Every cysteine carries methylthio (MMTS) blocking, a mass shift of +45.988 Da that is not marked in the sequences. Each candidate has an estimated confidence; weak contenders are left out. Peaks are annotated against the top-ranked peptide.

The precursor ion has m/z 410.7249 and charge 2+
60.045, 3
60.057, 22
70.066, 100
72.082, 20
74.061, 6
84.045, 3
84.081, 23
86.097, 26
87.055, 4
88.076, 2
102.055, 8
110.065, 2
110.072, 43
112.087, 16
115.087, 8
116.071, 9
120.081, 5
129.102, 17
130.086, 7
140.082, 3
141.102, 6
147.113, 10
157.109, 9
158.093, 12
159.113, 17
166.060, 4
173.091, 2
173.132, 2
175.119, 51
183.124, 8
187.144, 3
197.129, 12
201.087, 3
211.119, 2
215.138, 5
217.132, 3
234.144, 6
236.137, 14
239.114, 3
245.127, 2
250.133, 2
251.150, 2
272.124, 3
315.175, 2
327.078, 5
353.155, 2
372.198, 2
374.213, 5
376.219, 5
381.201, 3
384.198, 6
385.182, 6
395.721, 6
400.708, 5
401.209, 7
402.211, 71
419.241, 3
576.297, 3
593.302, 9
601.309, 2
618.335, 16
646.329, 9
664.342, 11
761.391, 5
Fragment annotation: 60.045: immonium S, 70.066: immonium P, 112.087: immonium R-NH3, 120.081: immonium F, 157.109: y1-H2O, 158.093: y1-NH3, 175.119: y1, 211.119: b2-NH3, 245.127: y4-NH3^2, 250.133: b5^2, 272.124: int. SSP, 315.175: b3, 374.213: a4, 384.198: b4-H2O, 385.182: b4-NH3, 402.211: b4, 419.241: y3, 593.302: y5, 618.335: a6, 646.329: b6, 664.342: y6
Possible peptides:
1. RASSPFR: 99%
Precursor error: +0.1 ppm | Intensity explained: 50% | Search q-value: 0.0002 | Observed mass: 819.435 Da | Order not shown by the fragments: none

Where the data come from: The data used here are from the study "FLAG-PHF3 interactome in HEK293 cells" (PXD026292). Species sampled: Homo sapiens. Experimental condition: strain: HEK293T; material: cells (anti-FLAG immunoprecipitate); time: 48 h after transfection; extract: glycine eluate, trypsin digest. Protein digestion was performed with trypsin. Mass spectrometer: Q Exactive. Fragmentation method: HCD.